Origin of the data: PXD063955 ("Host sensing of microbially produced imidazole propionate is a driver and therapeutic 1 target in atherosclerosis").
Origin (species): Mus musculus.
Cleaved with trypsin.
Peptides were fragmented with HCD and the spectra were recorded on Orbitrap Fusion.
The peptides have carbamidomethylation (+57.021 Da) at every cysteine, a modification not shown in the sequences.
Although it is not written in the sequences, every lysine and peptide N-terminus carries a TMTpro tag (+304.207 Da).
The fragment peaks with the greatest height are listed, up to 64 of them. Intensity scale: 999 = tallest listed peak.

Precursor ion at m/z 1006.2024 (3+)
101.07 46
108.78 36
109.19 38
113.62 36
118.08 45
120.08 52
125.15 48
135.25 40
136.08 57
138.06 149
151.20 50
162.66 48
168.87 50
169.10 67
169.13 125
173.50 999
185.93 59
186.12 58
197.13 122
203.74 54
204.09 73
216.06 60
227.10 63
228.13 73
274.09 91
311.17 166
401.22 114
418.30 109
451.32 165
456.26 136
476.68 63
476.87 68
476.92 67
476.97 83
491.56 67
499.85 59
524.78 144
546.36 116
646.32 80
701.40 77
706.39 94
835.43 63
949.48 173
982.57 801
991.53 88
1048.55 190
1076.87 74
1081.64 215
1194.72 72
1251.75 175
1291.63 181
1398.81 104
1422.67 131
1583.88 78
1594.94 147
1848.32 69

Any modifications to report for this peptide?
No, there is none to report.

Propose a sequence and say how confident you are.
LQCENVQDMPVFGIVPAIIQTPSR
Assignment confidence: 99%

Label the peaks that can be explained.
| m/z | ion |
|---|---|
| 701.40 | y6 |
| 982.57 | y9 +PAI |
| 1081.64 | y10 +V |
| 1194.72 | y11 +I |
| 1251.75 | y12 +G |
| 1398.81 | y13 +F |
| 1594.94 | y15 +PV |
| 418.30 | b1 +L |
| 546.36 | b2 +Q |
| 706.39 | b3 +C |
| 835.43 | b4 +E |
| 949.48 | b5 +N |
| 1048.55 | b6 +V |
| 1291.63 | b8 +QD |
| 1422.67 | b9 +M |
| 169.10 | internal PA |
| 169.13 | internal PV-CO |
| 197.13 | internal PV |
| 228.13 | internal VQ |
| 401.22 | internal PVFG |
| 101.07 | imm. Q |
| 120.08 | imm. F |

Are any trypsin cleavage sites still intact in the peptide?
There are none.

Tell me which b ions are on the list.
b1, b2, b3, b4, b5, b6, b8 and b9.

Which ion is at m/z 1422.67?
The signal at m/z 1422.67 corresponds to b9, namely the first 9 residues (LQCENVQDM), charge 1+.